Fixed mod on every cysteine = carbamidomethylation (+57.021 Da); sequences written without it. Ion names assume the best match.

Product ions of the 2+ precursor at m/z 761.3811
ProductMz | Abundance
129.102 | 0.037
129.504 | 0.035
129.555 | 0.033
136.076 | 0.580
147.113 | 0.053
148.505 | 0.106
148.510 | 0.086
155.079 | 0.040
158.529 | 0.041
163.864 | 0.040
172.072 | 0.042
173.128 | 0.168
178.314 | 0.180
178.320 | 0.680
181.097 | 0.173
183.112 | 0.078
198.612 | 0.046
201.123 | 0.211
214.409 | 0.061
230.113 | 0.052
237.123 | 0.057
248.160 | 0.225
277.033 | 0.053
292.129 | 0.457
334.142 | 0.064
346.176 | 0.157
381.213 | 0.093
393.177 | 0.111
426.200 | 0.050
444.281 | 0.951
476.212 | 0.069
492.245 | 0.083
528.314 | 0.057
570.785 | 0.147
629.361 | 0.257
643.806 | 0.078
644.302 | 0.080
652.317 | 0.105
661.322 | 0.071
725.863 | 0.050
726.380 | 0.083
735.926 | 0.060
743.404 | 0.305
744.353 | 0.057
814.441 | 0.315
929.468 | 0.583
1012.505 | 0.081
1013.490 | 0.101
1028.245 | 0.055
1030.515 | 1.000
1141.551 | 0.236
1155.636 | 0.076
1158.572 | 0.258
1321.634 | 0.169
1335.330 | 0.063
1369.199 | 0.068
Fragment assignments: {"147.113": "y1", "248.160": "y2", "444.281": "y4", "629.361": "y6", "743.404": "y7", "814.441": "y8", "929.468": "y9", "1030.515": "y10", "1158.572": "y11", "1321.634": "y12", "661.322": "y12^2+", "201.123": "b2", "492.245": "b4", "129.102": "y1-H2O", "726.380": "y7-NH3", "1012.505": "y10-H2O", "1013.490": "y10-NH3", "1141.551": "y11-NH3", "570.785": "y11-H2O^2+", "652.317": "y12-H2O^2+", "183.112": "b2-H2O", "346.176": "b3-H2O", "173.128": "a2", "172.072": "int(NG)", "230.113": "int(QT)", "292.129": "int(YQ)", "393.177": "int(TYQ)", "136.076": "imm. Y"}
Peptide matches:
1. VTYQTDANGQPVTK (99%)
Modified residues: none; Monoisotopic mass: 1520.7471 Da; Precursor mass error: +0.4 ppm; Intensity explained: 73%; Bond coverage: 10 of 13; Precursor neutral mass: 1520.748 Da; Termini: one end was not made by the enzyme

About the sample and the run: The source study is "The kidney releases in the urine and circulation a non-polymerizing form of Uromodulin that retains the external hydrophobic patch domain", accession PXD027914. The protease used was trypsin. Fragmentation technique: HCD.